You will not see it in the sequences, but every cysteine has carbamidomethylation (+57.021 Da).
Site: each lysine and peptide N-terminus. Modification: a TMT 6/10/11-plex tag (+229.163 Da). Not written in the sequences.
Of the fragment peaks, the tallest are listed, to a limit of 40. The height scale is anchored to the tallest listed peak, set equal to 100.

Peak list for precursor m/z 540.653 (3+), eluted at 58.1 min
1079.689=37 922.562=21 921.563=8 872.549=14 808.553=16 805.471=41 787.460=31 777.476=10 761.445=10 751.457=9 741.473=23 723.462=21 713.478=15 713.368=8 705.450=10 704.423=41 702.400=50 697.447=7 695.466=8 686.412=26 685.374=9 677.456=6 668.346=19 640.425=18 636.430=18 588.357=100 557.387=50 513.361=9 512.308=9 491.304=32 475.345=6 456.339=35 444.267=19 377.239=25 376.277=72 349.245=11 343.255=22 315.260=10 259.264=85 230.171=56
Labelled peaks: 588.36: y3 | 376.28: y1 | 230.17: whole tag | 702.40: y4 | 557.39: b3 | 704.42: b4 | 805.47: b5 | 456.34: b2 | 491.30: y2 | 787.46: b5-H2O | 686.41: b4-H2O | 741.47: b5-CH4SO | 343.26: b1 | 640.43: b4-CH4SO | 315.26: a1 | 777.48: a5 | 685.37: y4-NH3
Candidate peptides:
1) ILTM[Oxidation]TINPDK - very strong
Chemical formula: C66[13C]8H128N14[15N]2O21S | Monoisotopic mass: 1618.9370 Da | Bonds covered: 9 of 9 | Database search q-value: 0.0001 | Protein match: Polyribonucleotide nucleotidyltransferase (pnp, P50849) | Protein positions: 556-565 | Protein's organism: Bacillus subtilis | Neutral mass: 1618.937 Da | Order not shown by the fragments: none

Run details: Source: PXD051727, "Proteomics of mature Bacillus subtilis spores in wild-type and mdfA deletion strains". Material from Bacillus subtilis PY79 was analysed. Experimental condition: strain: PY79; material: mature spores; extract: high pH reversed-phase peptide fraction; fraction: 5. Enzyme used for proteolysis: trypsin. Acquisition instrument: Orbitrap Fusion.